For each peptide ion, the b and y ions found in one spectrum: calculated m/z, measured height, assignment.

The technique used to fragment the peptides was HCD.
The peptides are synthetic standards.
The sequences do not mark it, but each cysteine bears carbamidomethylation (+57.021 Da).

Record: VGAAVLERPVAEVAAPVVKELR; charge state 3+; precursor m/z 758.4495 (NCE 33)
157.097,20.2 <b2>
175.119,47.4 <y1>
228.134,28.4 <b3>
288.203,22.3 <y2>
299.171,29.0 <b4>
420.769,30.0 <y7++>
456.287,10.4 <y8++>
596.838,28.8 <b12++>
644.409,12.1 <y5>
646.372,10.8 <b13++>
796.468,10.6 <b8>
840.530,100.0 <y7>
911.567,30.7 <y8>
938.554,56.7 <y17++>
982.604,15.7 <y9>
988.089,21.7 <y18++>
1023.607,24.6 <y19++>
1059.126,12.0 <y20++>
1087.636,22.4 <y21++>
1192.668,32.0 <b12>
1362.774,12.5 <b14>

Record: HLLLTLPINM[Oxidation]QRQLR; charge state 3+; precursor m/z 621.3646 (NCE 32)
175.119,9.7 <y1>
251.150,82.2 <b2>
346.229,24.7 <b6++>
364.234,14.4 <b3>
477.318,5.7 <b4>
586.322,10.5 <y9++>
642.864,7.6 <y10++>
691.450,4.0 <b6>
693.388,19.5 <y11++>
749.930,32.4 <y12++>
806.472,100.0 <y13++>
863.014,29.7 <y14++>

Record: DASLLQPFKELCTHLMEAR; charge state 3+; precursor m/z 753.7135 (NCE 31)
175.119,10.0 <y1>
187.071,14.8 <b2>
246.156,22.5 <y2>
274.103,29.3 <b3>
375.199,2.6 <y3>
378.695,5.9 <y6++>
387.187,26.4 <b4>
429.219,3.2 <y7++>
500.271,15.7 <b5>
506.239,14.8 <y4>
565.776,2.2 <y9++>
619.323,18.8 <y5>
628.330,7.8 <b6>
694.345,14.4 <y11++>
756.382,12.0 <y6>
767.879,7.7 <y12++>
816.405,100.0 <y13++>
857.430,10.5 <y7>
877.451,3.0 <b15++>
880.435,8.4 <y14++>
936.977,16.8 <y15++>
993.519,2.7 <y16++>
1007.492,6.4 <b17++>
1017.460,16.1 <y8>
1037.035,5.8 <y17++>
1130.545,9.3 <y9>
1259.587,7.4 <y10>
1387.682,2.8 <y11>

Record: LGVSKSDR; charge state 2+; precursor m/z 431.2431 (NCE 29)
171.113,15.7 <b2>
175.119,30.7 <y1>
270.181,3.0 <b3>
296.656,21.7 <y5++>
346.190,29.1 <y6++>
374.701,85.3 <y7++>
377.178,21.6 <y3>
505.273,24.5 <y4>
592.305,100.0 <y5>
691.373,16.6 <y6>
748.395,36.3 <y7>

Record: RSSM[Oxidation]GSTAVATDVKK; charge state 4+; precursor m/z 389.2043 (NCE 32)
147.113,34.4 <y1>
187.642,36.0 <y3++>
239.608,12.3 <b4++>
244.140,18.3 <b2>
275.208,48.1 <y2>
331.172,100.0 <b3>
374.276,27.3 <y3>
380.732,9.8 <y7++>
478.208,19.4 <b4>
489.303,26.2 <y4>
535.229,29.4 <b5>
590.351,39.7 <y5>
622.261,7.6 <b6>
661.388,77.1 <y6>
760.456,23.6 <y7>
794.346,10.7 <b8>

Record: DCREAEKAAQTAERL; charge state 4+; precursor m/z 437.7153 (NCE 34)
132.102,53.6 <y1>
281.108,4.8 <b4++>
288.203,20.2 <y2>
417.246,100.0 <y3>
432.166,6.8 <b3>
480.714,20.8 <b8++>
488.283,79.2 <y4>
494.283,5.6 <y9++>
516.232,18.9 <b9++>
561.209,12.1 <b4>
589.330,42.3 <y5>
632.246,8.4 <b5>
761.288,29.3 <b6>

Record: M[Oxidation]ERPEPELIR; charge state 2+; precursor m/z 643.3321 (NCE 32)
175.119,100.0 <y1>
277.085,9.4 <b2>
288.203,8.6 <y2>
401.287,30.5 <y3>
433.186,12.7 <b3>
443.192,9.7 <b7++>
499.734,6.6 <b8++>
505.293,43.4 <y8++>
569.814,14.6 <y9++>
627.382,60.4 <y5>
659.282,34.4 <b5>
853.478,85.0 <y7>
885.377,28.4 <b7>
998.461,25.0 <b8>
1111.545,13.9 <b9>

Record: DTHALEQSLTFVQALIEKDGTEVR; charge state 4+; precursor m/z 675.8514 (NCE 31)
175.119,4.5 <y1>
274.187,12.6 <y2>
354.141,5.7 <b3>
398.185,7.1 <b7++>
425.178,14.3 <b4>
441.701,16.0 <b8++>
467.235,4.1 <y8++>
523.777,8.2 <y9++>
538.262,13.2 <b5>
548.767,17.2 <b10++>
561.299,14.1 <y5>
580.320,11.8 <y10++>
615.838,21.1 <y11++>
667.305,24.3 <b6>
676.326,24.0 <y6>
679.867,42.4 <y12++>
729.402,65.1 <y13++>
771.383,3.3 <b14++>
795.363,16.4 <b7>
802.936,69.3 <y14++>
804.421,18.2 <y7>
853.460,100.0 <y15++>
882.395,29.5 <b8>
910.002,12.1 <y16++>
933.464,21.1 <y8>
953.518,10.6 <y17++>
995.479,3.5 <b9>
1046.548,18.0 <y9>
1096.527,3.6 <b10>
1159.632,5.0 <y10>
1230.669,7.9 <y11>
1358.727,3.2 <y12>

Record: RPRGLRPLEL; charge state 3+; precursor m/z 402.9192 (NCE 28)
132.102,100.0 <y1>
205.635,27.9 <b3++>
234.146,8.7 <b4++>
254.161,10.5 <b2>
261.145,4.2 <y2>
290.688,3.4 <b5++>
368.738,18.7 <b6++>
471.281,12.2 <y4>
473.806,6.9 <b8++>
477.298,11.7 <y8++>
525.825,90.5 <y9++>
538.328,19.7 <b9++>
740.466,4.5 <y6>
797.488,24.1 <y7>